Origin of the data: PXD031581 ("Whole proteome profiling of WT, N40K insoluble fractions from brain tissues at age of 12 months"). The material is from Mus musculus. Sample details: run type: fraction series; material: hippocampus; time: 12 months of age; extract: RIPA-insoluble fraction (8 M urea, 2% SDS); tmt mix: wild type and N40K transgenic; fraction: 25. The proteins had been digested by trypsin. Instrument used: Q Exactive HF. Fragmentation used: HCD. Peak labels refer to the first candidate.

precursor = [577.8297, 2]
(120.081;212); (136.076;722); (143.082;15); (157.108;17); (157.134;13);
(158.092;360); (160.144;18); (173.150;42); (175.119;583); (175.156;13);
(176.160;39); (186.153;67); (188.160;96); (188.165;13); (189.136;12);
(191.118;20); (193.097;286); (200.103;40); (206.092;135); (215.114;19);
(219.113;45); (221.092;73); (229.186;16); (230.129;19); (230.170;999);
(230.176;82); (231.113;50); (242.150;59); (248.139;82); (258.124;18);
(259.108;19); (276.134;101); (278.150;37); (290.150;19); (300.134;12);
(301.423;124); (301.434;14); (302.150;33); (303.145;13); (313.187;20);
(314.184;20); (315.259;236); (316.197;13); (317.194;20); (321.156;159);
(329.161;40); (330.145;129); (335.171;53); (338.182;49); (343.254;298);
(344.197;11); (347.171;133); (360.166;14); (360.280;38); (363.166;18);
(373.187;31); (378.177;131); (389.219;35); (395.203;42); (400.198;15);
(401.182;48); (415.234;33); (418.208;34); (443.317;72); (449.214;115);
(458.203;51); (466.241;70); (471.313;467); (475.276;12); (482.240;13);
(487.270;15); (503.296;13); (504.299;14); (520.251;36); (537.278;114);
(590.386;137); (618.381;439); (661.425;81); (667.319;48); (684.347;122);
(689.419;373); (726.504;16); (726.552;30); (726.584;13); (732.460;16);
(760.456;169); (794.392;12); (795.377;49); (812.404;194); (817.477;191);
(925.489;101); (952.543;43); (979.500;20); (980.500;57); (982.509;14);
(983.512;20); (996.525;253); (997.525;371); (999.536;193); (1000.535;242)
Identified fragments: 175.119 (y1), 338.182 (y2), 395.203 (y3), 466.241 (y4), 537.278 (y5), 684.347 (y6), 812.404 (y7), 343.254 (b1), 471.313 (b2), 618.381 (b3), 689.419 (b4), 760.456 (b5), 817.477 (b6), 157.108 (y1-H2O), 158.092 (y1-NH3), 321.156 (y2-NH3), 378.177 (y3-NH3), 449.214 (y4-NH3), 520.251 (y5-NH3), 667.319 (y6-NH3), 795.377 (y7-NH3), 315.259 (a1), 443.317 (a2), 590.386 (a3), 661.425 (a4), 732.460 (a5), 143.082 (int AA), 191.118 (int FA-CO), 193.097 (int GY-CO), 200.103 (int AAG), 219.113 (int FA), 221.092 (int GY), 248.139 (int QF-CO), 276.134 (int QF), 290.150 (int FAA), 347.171 (int QFA), 363.166 (int AAGY), 418.208 (int QFAA), 120.081 (immonium F), 136.076 (immonium Y), 230.170 (cleaved tag)
Proposed peptide: [TMT6plex]-LQFAAGYR
Match confidence: very high
Competing matches: none
Molecular formula: C51[13C]4H84N13[15N]O13 | Calculated monoisotopic mass: 1153.6447 Da | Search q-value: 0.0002 | Source protein: Contactin-associated protein 1 (Cntnap1, O54991) | Measured neutral mass: 1153.645 Da